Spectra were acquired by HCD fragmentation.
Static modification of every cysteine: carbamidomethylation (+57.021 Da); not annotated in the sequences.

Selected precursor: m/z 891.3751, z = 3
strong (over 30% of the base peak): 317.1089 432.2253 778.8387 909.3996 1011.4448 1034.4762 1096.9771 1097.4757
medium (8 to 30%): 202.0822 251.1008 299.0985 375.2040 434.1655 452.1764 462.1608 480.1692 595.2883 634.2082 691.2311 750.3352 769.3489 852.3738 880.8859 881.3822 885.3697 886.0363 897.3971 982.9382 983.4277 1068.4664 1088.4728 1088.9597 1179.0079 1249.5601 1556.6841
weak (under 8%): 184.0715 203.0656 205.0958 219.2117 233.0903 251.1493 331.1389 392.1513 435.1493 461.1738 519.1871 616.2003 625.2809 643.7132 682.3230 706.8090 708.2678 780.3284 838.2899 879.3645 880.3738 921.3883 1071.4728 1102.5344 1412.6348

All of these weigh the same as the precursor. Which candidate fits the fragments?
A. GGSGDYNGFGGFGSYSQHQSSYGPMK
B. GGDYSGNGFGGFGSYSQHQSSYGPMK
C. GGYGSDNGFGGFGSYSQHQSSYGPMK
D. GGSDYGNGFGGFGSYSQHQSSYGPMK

GGSDYGNGFGGFGSYSQHQSSYGPMK, option D.

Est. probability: 99%
Labelled peaks: 909.3996 -> y17^2+; 1097.4757 -> y21^2+ isotope; 1011.4448 -> y19^2+; 1096.9771 -> y21^2+; 432.2253 -> y4; 778.8387 -> y14^2+; 1034.4762 -> y9; 317.1089 -> b4; 1249.5601 -> y11; 881.3822 -> y16^2+ isotope; 769.3489 -> y7; 452.1764 -> a5; 852.3738 -> y15^2+; 299.0985 -> b4-H2O; 1088.4728 -> y21-NH3^2+; 880.8859 -> y16^2+; 982.9382 -> y18^2+; 1068.4664 -> y20^2+; 480.1692 -> b5; 634.2082 -> b7-NH3; 1556.6841 -> y14; 885.3697 -> parent-H2O^3+; 691.2311 -> b8-NH3; 595.2883 -> y5; 375.2040 -> y3; 202.0822 -> b3; 897.3971 -> y8; 462.1608 -> b5-H2O; 750.3352 -> y13^2+; 251.1008 -> internal SY; 838.2899 -> b9-NH3; 880.3738 -> y8-NH3; 706.8090 -> y12^2+; 519.1871 -> b6-H2O; 879.3645 -> b18-H2O^2+; 625.2809 -> y11^2+; 1412.6348 -> y12; 203.0656 -> internal SD; 682.3230 -> y6; 184.0715 -> b3-H2O; 708.2678 -> b8; 233.0903 -> internal SY-H2O; 205.0958 -> internal GF